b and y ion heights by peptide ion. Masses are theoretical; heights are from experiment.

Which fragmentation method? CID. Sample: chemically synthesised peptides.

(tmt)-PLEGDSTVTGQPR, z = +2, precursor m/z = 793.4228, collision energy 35
272.17   5 y2
327.22   1 b1
423.23   1 y8^2
440.31   15 b2
457.25   5 y4
558.30   9 y5
569.35   39 b3
626.37   6 b4
657.37   7 y6
741.40   97 b5
758.42   7 y7
828.43   9 b6
845.45   100 y8
929.48   8 b7
960.47   7 y9
1017.50   48 y10
1028.55   16 b8
1129.59   7 b9
1146.54   15 y11
1186.62   5 b10
1259.62   7 y12
1314.67   19 b11
1411.73   7 b12

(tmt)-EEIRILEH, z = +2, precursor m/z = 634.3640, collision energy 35
285.12   2 y2
359.21   9 b1
379.22   12 b4^2
398.20   2 y3
435.77   6 b5^2
488.26   32 b2
492.31   15 b6^2
511.29   3 y4
556.83   100 b7^2
601.34   6 b3
667.39   2 y5
757.44   4 b4
780.47   25 y6
870.52   2 b5
909.52   7 y7
983.61   4 b6
1112.65   18 b7

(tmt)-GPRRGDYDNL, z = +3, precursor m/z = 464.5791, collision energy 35
246.14   7 y2
377.24   14 b5^2
426.70   29 y7^2
434.75   100 b6^2
524.24   14 y4
573.80   57 b8^2
630.82   21 b9^2

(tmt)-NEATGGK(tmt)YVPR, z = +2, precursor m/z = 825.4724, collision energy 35
272.17   15 y2
344.21   15 b1
371.24   8 y3
446.28   5 y5^2
473.26   35 b2
474.80   5 y6^2
534.30   5 y4
544.29   18 b3
553.83   2 y8^2
558.82   5 b7^2
589.35   22 y9^2
640.36   38 b8^2
645.34   20 b4
653.87   15 y10^2
689.89   100 b9^2
702.36   12 b5
738.42   30 b10^2
759.38   50 b6
891.56   5 y5
948.58   8 y6
1005.60   25 y7
1106.65   25 y8
1116.64   5 b7
1177.69   38 y9
1279.70   12 b8
1306.73   10 y10
1378.77   30 b9
1475.83   8 b10

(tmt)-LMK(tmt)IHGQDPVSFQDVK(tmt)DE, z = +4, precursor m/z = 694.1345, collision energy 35
360.21   1 y4^2
417.72   2 y5^2
461.27   12 b8^3
472.82   3 b4^2
541.35   5 b5^2
555.66   17 b11^3
610.63   9 y14^3
620.35   37 y3
633.89   1 b7^2
648.34   100 y9^2
685.71   38 b14^3
691.40   1 b8^2
719.41   52 y4
789.47   15 b10^2
831.55   2 b3
832.98   11 b11^2
834.44   27 y5
837.82   9 b16^3
846.92   2 y13^2
876.16   3 b17^3
906.52   11 b12^2
944.64   2 b4
962.50   7 y6
970.55   9 b13^2
971.99   2 y15^2
1028.06   6 b14^2
1109.57   1 y7
1196.60   3 y8

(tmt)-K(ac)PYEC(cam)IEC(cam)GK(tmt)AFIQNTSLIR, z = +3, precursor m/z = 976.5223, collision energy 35
400.28   20 b1
401.29   4 y3
472.78   1 y8^2
488.32   2 y4
589.37   3 y5
660.39   2 b3
703.41   3 y6
704.83   1 b9^2
760.46   4 y11^2
788.97   7 y12^2
789.43   8 b4
831.47   6 y7
868.99   14 y13^2
883.45   15 b10^2
918.97   14 b11^2
933.51   18 y14^2
944.55   29 y8
949.47   5 b5
990.05   4 y15^2
992.51   4 b12^2
1062.55   4 b6
1070.07   11 y16^2
1091.62   8 y9
1113.08   7 b14^2
1134.59   1 y17^2
1162.66   8 y10
1170.10   4 b15^2
1191.59   8 b7
1220.62   3 b16^2
1264.65   100 y19^2
1320.68   4 b18^2
1576.94   1 y12
1736.97   1 y13
1866.01   1 y14

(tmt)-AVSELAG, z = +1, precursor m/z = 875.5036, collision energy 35
301.21   13 b1
400.28   22 b2
487.31   16 b3
616.35   99 b4
729.43   100 b5
800.47   86 b6

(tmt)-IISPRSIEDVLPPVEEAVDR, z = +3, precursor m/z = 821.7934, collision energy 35
230.63   1 y4^2
343.25   7 b1
398.77   5 b5^2
442.28   2 b6^2
456.34   4 b2
457.73   3 y8^2
460.25   9 y4
498.82   2 b7^2
506.26   25 y9^2
543.37   7 b3
563.35   18 b8^2
589.29   9 y5
612.34   3 y11^2
620.86   100 b9^2
670.39   24 b10^2
718.34   9 y6
726.93   78 b11^2
734.37   1 y13^2
775.46   11 b12^2
796.52   2 b5
873.52   7 b14^2
883.56   1 b6
912.48   1 y16^2
914.46   18 y8
938.04   13 b15^2
961.00   3 y17^2
1002.56   13 b16^2
1004.52   7 y18^2
1011.51   62 y9
1038.08   4 b17^2
1061.06   20 y19^2
1087.62   4 b18^2
1124.59   9 y10
1125.68   5 b8
1145.13   35 b19^2
1223.66   48 y11
1240.71   5 b9
1338.69   7 y12
1339.78   8 b10
1452.86   21 b11

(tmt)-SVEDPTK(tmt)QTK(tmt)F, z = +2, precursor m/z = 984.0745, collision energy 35
317.20   2 b1
416.27   4 b2
523.34   4 y2
545.31   11 b3
555.36   1 y5^2
605.88   2 y6^2
624.39   4 y3
654.41   100 y7^2
660.34   89 b4
672.38   2 b8^2
711.92   13 y8^2
752.45   5 y4
757.39   2 b5
825.98   3 y10^2
901.53   27 b10^2
1109.71   4 y5
1210.76   1 y6
1215.70   4 b7
1307.81   93 y7
1343.76   4 b8
1422.84   9 y8
1444.80   1 b9
1551.88   3 y9
1650.95   1 y10

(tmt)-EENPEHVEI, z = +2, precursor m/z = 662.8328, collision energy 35
483.73   100 y8^2
488.26   3 b2
497.27   5 y4
532.76   67 b7^2
597.29   91 b8^2
602.30   9 b3
723.37   3 y6
828.39   25 b5
837.41   1 y7
965.45   7 b6
966.45   3 y8
1064.52   1 b7

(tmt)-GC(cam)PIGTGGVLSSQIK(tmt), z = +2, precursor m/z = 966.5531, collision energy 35
287.19   5 b1
376.28   57 y1
447.22   47 b2
489.36   26 y2
530.83   2 y8^2
544.28   14 b3
559.34   2 y9^2
617.42   18 y3
657.36   54 b4
694.92   1 y12^2
704.45   38 y4
714.38   27 b5
743.45   11 y13^2
791.48   59 y5
815.43   43 b6
823.46   8 y14^2
872.45   20 b7
904.57   53 y6
929.47   28 b8
1003.63   8 y7
1028.54   45 b9
1060.66   20 y8
1117.68   53 y9
1141.62   43 b10
1218.73   23 y10
1228.66   25 b11
1275.75   100 y11
1315.69   12 b12
1388.83   10 y12
1443.75   33 b13
1485.88   79 y13
1556.83   50 b14
1645.91   6 y14

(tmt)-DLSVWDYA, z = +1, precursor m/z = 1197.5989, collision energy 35
345.20   2 b1
458.28   6 b2
545.31   15 b3
644.38   21 b4
830.46   14 b5
945.49   100 b6
1108.55   28 b7

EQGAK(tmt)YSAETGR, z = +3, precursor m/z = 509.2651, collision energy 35
175.12   1 y1
231.62   1 y4^2
232.14   3 y2
258.11   3 b2
267.14   1 y5^2
310.65   5 y6^2
333.19   10 y3
372.22   3 b5^2
386.17   2 b4
392.19   8 y7^2
453.75   7 b6^2
462.23   29 y4
497.26   100 b7^2
532.78   2 b8^2
533.27   50 y5
570.81   34 y8^2
597.30   3 b9^2
606.33   6 y9^2
620.30   71 y6
634.84   55 y10^2
783.36   24 y7

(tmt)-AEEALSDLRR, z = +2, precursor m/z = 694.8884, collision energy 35
301.21   4 b1
331.22   1 y2
430.25   16 b2
444.30   39 y3
480.27   3 y8^2
544.79   2 y9^2
559.33   22 y4
607.83   59 b9^2
630.33   16 b4
646.36   11 y5
743.41   14 b5
759.45   1 y6
830.45   12 b6
945.47   100 b7
959.53   8 y8
1058.56   7 b8
1088.57   1 y9
1214.66   71 b9